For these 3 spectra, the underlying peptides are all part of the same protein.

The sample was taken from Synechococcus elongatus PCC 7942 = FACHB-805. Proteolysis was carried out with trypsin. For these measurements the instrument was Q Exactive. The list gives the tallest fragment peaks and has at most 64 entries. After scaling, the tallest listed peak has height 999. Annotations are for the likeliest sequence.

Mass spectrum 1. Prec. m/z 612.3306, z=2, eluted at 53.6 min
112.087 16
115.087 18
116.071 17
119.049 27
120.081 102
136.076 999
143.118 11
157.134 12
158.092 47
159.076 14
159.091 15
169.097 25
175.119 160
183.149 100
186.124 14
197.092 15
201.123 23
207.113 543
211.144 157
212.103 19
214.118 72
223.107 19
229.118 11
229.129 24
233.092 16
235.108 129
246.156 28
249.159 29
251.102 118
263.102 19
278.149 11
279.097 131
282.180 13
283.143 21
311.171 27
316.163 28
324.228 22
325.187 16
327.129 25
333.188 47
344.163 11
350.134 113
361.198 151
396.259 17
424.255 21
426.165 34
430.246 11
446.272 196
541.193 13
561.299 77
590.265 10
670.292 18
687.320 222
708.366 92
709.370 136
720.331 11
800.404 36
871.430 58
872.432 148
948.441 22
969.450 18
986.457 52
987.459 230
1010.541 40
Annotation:
m/z 175.119: y1
m/z 361.198: y2
m/z 590.265: y5
m/z 687.320: y6
m/z 344.163: y6^2+
m/z 800.404: y7
m/z 1010.541: y9
m/z 214.118: b2
m/z 311.171: b3
m/z 424.255: b4
m/z 158.092: y1-NH3
m/z 670.292: y6-NH3
m/z 197.092: b2-NH3
m/z 186.124: a2
m/z 396.259: a4
m/z 112.087: immonium R-NH3
m/z 159.091: immonium W
Peptide: VNPLIPGGDWR (prob. 0.99)

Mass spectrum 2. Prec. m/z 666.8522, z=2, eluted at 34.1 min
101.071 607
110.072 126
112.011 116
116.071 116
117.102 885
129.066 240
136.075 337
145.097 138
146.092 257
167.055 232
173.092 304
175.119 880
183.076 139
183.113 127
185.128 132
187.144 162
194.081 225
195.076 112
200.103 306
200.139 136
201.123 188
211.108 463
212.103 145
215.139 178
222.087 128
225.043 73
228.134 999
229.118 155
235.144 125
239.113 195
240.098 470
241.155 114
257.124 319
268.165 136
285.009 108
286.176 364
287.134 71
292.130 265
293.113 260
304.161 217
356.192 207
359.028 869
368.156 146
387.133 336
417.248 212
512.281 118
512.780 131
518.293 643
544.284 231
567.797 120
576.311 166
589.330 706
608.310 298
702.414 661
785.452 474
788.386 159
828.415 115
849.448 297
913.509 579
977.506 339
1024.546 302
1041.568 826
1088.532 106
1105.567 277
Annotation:
m/z 175.119: y1
m/z 304.161: y2
m/z 417.248: y3
m/z 518.293: y4
m/z 589.330: y5
m/z 702.414: y6
m/z 849.448: y7
m/z 977.506: y8
m/z 1105.567: y9
m/z 228.134: b2
m/z 356.192: b3
m/z 287.134: y2-NH3
m/z 785.452: y7-CH4SO
m/z 913.509: y8-CH4SO
m/z 1041.568: y9-CH4SO
m/z 1088.532: y9-NH3
m/z 544.284: y9-H2O^2+
m/z 608.310: y10-H2O^2+
m/z 211.108: b2-NH3
m/z 200.139: a2
m/z 268.165: internal-LAT-H2O
m/z 286.176: internal-LAT
m/z 101.071: immonium Q
Peptide: VQQQM(+15.99)LATLER (prob. 0.99)

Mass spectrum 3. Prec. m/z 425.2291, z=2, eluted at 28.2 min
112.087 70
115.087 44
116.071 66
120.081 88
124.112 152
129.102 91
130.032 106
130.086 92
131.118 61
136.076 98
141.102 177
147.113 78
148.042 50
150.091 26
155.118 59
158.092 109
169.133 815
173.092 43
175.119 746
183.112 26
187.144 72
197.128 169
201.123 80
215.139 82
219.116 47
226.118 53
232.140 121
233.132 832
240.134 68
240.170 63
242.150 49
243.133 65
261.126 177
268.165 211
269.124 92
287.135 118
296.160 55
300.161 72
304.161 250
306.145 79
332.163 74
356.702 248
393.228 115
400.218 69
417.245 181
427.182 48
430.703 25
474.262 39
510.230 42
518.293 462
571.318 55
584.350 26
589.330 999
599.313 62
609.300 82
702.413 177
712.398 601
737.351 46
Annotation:
m/z 175.119: y1
m/z 304.161: y2
m/z 417.245: y3
m/z 518.293: y4
m/z 589.330: y5
m/z 702.413: y6
m/z 261.126: b2
m/z 332.163: b3
m/z 158.092: y1-NH3
m/z 287.135: y2-NH3
m/z 400.218: y3-NH3
m/z 571.318: y5-H2O
m/z 197.128: b2-CH4SO
m/z 268.165: b3-CH4SO
m/z 233.132: a2
m/z 393.228: parent-CH4SO^2+
m/z 173.092: internal-AT
m/z 187.144: internal-TL-CO
m/z 215.139: internal-TL
m/z 243.133: internal-LE
m/z 112.087: immonium R-NH3
Peptide: M(+15.99)LATLER (prob. 0.99)

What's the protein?
Large-conductance mechanosensitive channel (mscL, Q31LP8).

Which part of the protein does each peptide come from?
VNPLIPGGDWR (53-63), VQQQMLATLER (115-125), MLATLER (119-125).

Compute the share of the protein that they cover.
Sequence coverage is 17% (22 of 133 residues).